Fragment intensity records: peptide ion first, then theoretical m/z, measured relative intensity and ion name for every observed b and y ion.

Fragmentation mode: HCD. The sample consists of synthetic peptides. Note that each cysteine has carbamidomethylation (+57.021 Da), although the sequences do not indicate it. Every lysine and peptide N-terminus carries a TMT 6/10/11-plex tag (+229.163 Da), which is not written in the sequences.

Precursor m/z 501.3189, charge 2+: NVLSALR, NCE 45
```text
175.1190 = 999 = y1;
288.2030 = 70 = y2;
344.2131 = 440 = b1;
359.2401 = 40 = y3;
443.2816 = 500 = b2;
446.2722 = 80 = y4;
556.3656 = 330 = b3;
559.3562 = 100 = y5;
643.3976 = 460 = b4;
658.4246 = 60 = y6;
714.4348 = 120 = b5
```

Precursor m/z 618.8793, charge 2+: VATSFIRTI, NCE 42
```text
132.1019 = 70 = y1;
233.1496 = 210 = y2;
329.2386 = 609 = b1;
389.2507 = 160 = y3;
400.2757 = 350 = b2;
501.3234 = 330 = b3;
502.3347 = 150 = y4;
502.8082 = 260 = b7++;
553.3320 = 130 = b8++;
588.3555 = 999 = b4;
649.4032 = 60 = y5;
735.4238 = 879 = b5;
736.4352 = 410 = y6;
837.4828 = 150 = y7;
848.5079 = 200 = b6;
908.5200 = 420 = y8
```

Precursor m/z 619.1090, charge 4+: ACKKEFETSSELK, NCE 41
```text
245.1835 = 20 = y2++;
301.2073 = 110 = b1;
376.2757 = 769 = y1;
392.5894 = 30 = b4+++;
409.7516 = 20 = b3++;
435.6036 = 170 = b5+++;
461.2380 = 40 = b2;
484.6264 = 80 = b6+++;
489.3598 = 529 = y2;
527.6406 = 330 = b7+++;
552.6467 = 40 = y10+++;
561.3232 = 160 = b8+++;
588.3805 = 30 = b4++;
590.3339 = 170 = b9+++;
618.4024 = 230 = y3;
619.3445 = 999 = b10+++;
652.9018 = 90 = b5++;
662.3588 = 190 = b11+++;
700.0534 = 20 = b12+++;
705.4344 = 250 = y4;
725.0762 = 20 = y12+++;
726.4360 = 50 = b6++;
790.9573 = 130 = b7++;
792.4664 = 260 = y5;
818.4958 = 50 = b3;
828.4664 = 40 = y10++;
841.4811 = 100 = b8++;
884.9972 = 100 = b9++;
893.5141 = 230 = y6;
928.5132 = 80 = b10++;
993.0345 = 170 = b11++;
1022.5567 = 80 = y7;
1049.5765 = 40 = b12++;
1169.6251 = 90 = y8;
1298.6677 = 50 = y9
```

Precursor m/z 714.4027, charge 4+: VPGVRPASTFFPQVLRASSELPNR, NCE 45
```text
175.1190 = 769 = y1;
289.1619 = 30 = y2;
329.2386 = 999 = b1;
369.7448 = 130 = b5++;
386.2146 = 310 = y3;
426.2914 = 30 = b2;
453.7898 = 30 = b7++;
457.2564 = 30 = y12+++;
483.3128 = 450 = b3;
497.3058 = 40 = b8++;
499.2987 = 410 = y4;
515.2755 = 10 = y9++;
547.8296 = 220 = b9++;
571.8174 = 30 = y10++;
582.3813 = 140 = b4;
621.3638 = 490 = b10++;
628.3413 = 60 = y5;
650.3462 = 20 = y17+++;
661.3894 = 20 = b16+++;
685.3810 = 30 = y12++;
694.8980 = 420 = b11++;
715.3734 = 170 = y6;
733.9073 = 160 = y13++;
743.0898 = 30 = b19+++;
743.4244 = 70 = b12++;
786.1040 = 80 = b20+++;
802.4053 = 190 = y7;
807.4537 = 250 = b13++;
810.4398 = 20 = y22+++;
842.7907 = 50 = y23+++;
856.9879 = 50 = b14++;
873.4424 = 320 = y8;
880.9758 = 50 = y15++;
931.4996 = 50 = y16++;
975.0156 = 100 = y17++;
1010.5342 = 60 = y18++;
1059.0605 = 170 = y19++;
1094.6520 = 30 = b9;
1142.6277 = 30 = y10;
1178.6523 = 30 = b20++;
1241.6960 = 70 = y11;
1263.6824 = 30 = y23++;
1388.7888 = 50 = b11
```

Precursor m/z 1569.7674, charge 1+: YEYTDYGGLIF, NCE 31
```text
393.2336 = 130 = b1;
522.2761 = 310 = b2;
685.3395 = 210 = b3;
786.3871 = 140 = b4;
901.4141 = 999 = b5;
1064.4774 = 240 = b6;
1121.4989 = 230 = b7;
1178.5204 = 539 = b8;
1291.6044 = 400 = b9;
1404.6885 = 180 = b10
```